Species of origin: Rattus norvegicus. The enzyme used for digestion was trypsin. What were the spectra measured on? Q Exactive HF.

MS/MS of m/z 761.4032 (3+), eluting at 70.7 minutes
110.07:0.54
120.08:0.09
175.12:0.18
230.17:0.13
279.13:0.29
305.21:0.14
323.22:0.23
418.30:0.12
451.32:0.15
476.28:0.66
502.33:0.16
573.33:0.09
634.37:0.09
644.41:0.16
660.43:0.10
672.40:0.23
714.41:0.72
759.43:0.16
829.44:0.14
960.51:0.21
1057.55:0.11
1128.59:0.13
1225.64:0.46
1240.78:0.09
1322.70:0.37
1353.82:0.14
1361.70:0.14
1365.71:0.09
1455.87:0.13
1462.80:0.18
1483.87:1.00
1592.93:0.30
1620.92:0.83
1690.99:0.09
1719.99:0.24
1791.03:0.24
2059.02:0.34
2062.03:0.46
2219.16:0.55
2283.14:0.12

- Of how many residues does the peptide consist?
  Length: 19 residues.

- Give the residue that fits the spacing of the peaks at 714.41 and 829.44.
  Spacing 115.03 -> aspartate (D), residue mass 115.03.

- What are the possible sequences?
  [+304.2071]-GNPVSSNPPAEVDPDTILR [very high]

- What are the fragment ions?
  - y1, 175.12
- y4, 502.33
- y6, 714.41
- y7, 829.44
- y10, 1128.59
- y12, 1322.70
- b2, 476.28
- b3, 573.33
- b4, 672.40
- b5, 759.43
- b7, 960.51
- b8, 1057.55
- b10, 1225.64
- a4, 644.41
- whole tag, 305.21

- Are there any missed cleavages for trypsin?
  None were missed.

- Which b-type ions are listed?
  b2, b3, b4, b5, b7, b8 and b10.